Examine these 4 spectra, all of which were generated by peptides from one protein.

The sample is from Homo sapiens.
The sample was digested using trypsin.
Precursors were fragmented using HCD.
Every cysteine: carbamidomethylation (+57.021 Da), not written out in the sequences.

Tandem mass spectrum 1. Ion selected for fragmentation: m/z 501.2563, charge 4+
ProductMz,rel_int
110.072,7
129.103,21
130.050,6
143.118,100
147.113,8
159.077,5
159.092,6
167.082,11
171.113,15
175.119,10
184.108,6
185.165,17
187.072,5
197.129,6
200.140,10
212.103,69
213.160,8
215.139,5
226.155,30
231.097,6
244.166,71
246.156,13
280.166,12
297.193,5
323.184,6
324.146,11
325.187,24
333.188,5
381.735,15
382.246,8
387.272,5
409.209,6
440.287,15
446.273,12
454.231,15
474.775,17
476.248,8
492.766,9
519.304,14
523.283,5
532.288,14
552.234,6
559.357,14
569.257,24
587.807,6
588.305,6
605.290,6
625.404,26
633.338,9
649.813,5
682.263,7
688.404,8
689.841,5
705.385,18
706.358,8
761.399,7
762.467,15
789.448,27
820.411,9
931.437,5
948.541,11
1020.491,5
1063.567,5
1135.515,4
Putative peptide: GIPNIEDAEN[Deamidated]WHGKPVPK
Assignment confidence: 99%
Ions assigned: y1 (147.113); y2 (244.166); y4 (440.287); y6 (625.404); y7 (762.467); y7++ (381.735); y8 (948.541); y8++ (474.775); y9 (1063.567); y9++ (532.288); y12++ (689.841); b2 (171.113); y1-H2O (129.103); y2-H2O (226.155); y10-H2O++ (587.807); a2 (143.118); internal-HGK (323.184); internal-IPN (325.187); internal-GKPV (382.246); internal-PNIE (454.231); internal-PNIED (569.257); imm(H) (110.072); imm(W) (159.092); y10-H2O++ isotope (588.305)

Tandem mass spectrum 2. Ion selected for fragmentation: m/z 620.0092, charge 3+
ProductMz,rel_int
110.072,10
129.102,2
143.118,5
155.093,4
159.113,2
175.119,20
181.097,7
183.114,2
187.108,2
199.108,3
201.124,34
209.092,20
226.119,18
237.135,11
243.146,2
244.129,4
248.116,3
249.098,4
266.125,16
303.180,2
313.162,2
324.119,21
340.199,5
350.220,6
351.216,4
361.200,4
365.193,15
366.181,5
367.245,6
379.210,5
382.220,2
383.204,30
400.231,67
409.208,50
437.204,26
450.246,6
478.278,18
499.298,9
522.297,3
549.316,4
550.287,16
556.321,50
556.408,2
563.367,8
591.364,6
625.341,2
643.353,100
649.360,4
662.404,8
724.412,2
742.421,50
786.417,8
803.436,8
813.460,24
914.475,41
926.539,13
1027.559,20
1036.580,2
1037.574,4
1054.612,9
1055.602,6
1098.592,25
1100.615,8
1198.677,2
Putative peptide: EPDILVHQLAVSGVPQR
Assignment confidence: 99%
Ions assigned: y1 (175.119); y2 (303.180); y3 (400.231); y4 (499.298); y5 (556.321); y6 (643.353); y7 (742.421); y8 (813.460); y9 (926.539); y3-H2O (382.220); y3-NH3 (383.204); y6-H2O (625.341); y7-H2O (724.412); y10-NH3 (1037.574); b2-H2O (209.092); b3-H2O (324.119); b4-H2O (437.204); b5-H2O (550.287); b6-H2O (649.360); b7-H2O (786.417); b8-H2O (914.475); b9-H2O (1027.559); b10-H2O (1098.592); a2 (199.108); internal-VS-CO (159.113); internal-VS (187.108); internal-PQ (226.119); internal-VH (237.135); internal-VSG (244.129); internal-HQ (266.125); internal-LVH (350.220); internal-VHQ (365.193); internal-HQL (379.210); internal-HQLA (450.246); internal-LVHQ (478.278); imm(H) (110.072)

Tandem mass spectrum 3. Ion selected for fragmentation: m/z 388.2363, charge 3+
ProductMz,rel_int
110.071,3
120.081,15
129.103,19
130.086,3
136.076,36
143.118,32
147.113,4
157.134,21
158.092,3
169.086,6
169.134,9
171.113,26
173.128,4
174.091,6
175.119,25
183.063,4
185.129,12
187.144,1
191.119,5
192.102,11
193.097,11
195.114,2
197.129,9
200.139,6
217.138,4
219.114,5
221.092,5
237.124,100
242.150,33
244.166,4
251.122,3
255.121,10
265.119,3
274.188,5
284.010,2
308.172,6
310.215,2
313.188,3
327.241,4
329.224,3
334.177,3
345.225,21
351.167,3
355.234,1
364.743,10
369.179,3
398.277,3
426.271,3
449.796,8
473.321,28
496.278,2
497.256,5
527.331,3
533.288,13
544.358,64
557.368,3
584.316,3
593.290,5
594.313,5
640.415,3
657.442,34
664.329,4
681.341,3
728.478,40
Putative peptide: TYGLALAKLGR
Assignment confidence: 99%
Ions assigned: y1 (175.119); y3 (345.225); y4 (473.321); y5 (544.358); y6 (657.442); y6++ (329.224); y7 (728.478); y7++ (364.743); y9++ (449.796); b2 (265.119); y1-NH3 (158.092); y5-NH3 (527.331); y6-NH3 (640.415); a2 (237.124); internal-GL-CO (143.118); internal-LA-CO (157.134); internal-GL (171.113); internal-LA (185.129); internal-YG-CO (193.097); internal-AK (200.139); internal-YG (221.092); internal-GLA (242.150); internal-YGL (334.177); internal-GLAL (355.234); imm(Y) (136.076)

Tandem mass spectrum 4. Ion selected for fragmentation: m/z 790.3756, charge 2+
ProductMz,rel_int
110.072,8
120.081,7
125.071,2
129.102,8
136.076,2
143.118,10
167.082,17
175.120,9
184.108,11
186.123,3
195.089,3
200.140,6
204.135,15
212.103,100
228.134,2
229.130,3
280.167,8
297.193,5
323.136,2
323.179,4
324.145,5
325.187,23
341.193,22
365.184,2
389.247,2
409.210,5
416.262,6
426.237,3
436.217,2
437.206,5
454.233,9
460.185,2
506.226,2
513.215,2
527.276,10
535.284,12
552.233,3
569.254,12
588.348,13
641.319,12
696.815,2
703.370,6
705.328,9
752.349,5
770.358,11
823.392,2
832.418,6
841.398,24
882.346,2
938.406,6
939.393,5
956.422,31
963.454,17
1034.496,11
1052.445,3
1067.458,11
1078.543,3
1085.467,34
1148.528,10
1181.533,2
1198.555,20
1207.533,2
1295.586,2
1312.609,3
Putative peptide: GIPNIEDAENWHGK
Assignment confidence: 99%
Ions assigned: y2 (204.135); y3 (341.193); y4 (527.276); y5 (641.319); y6 (770.358); y7 (841.398); y8 (956.422); y9 (1085.467); y10 (1198.555); y11 (1312.609); y12++ (705.328); y1-H2O (129.102); y2-H2O (186.123); y6-H2O (752.349); y7-H2O (823.392); y8-H2O (938.406); y8-NH3 (939.393); y9-H2O (1067.458); y10-NH3 (1181.533); y11-NH3 (1295.586); y12-NH3++ (696.815); b4-NH3 (365.184); a2 (143.118); internal-PN-CO (184.108); internal-HG (195.089); internal-NI-CO (200.140); internal-PN (212.103); internal-NI (228.134); internal-WH (324.145); internal-IPN (325.187); internal-PNIE (454.233); internal-PNIED (569.254); imm(H) (110.072)

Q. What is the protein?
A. Transketolase-like protein 2 (TKTL2, Q9H0I9).

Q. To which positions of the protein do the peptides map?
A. GIPNIEDAENWHGK (251-264), GIPNIEDAENWHGKPVPK (251-268), TYGLALAKLGR (324-334), EPDILVHQLAVSGVPQR (583-599).

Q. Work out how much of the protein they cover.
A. Residue count: 46 covered of 626 total (7%).